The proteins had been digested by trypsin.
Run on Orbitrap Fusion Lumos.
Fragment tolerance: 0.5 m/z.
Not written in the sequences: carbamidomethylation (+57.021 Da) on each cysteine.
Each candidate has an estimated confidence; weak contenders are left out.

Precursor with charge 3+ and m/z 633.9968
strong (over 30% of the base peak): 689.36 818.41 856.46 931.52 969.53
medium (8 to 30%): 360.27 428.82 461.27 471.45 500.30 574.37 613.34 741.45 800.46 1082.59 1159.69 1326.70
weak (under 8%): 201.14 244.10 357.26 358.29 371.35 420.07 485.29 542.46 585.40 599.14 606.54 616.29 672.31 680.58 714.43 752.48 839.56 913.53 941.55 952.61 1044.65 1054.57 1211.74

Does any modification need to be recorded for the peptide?
No modification to report.

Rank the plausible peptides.
DREIVQDLLEDLTGQR, 98%

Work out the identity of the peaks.
- b7, 856.46
- y7, 818.41
- b8, 969.53
- y8, 931.52
- y6, 689.36
- b5, 613.34
- y4, 461.27
- b9, 1082.59
- y5, 574.37
- b7²⁺, 428.82
- b11, 1326.70
- y3, 360.27
- b6, 741.45
- y7-H2O, 800.46
- y10, 1159.69
- y8-H2O, 913.53
- b8²⁺, 485.29
- a2, 244.10
- b10, 1211.74
- b6²⁺, 371.35
- y9, 1044.65
- a5, 585.40
- b10²⁺, 606.54
- b7-NH3, 839.56
- b3²⁺, 201.14
- y6-NH3, 672.31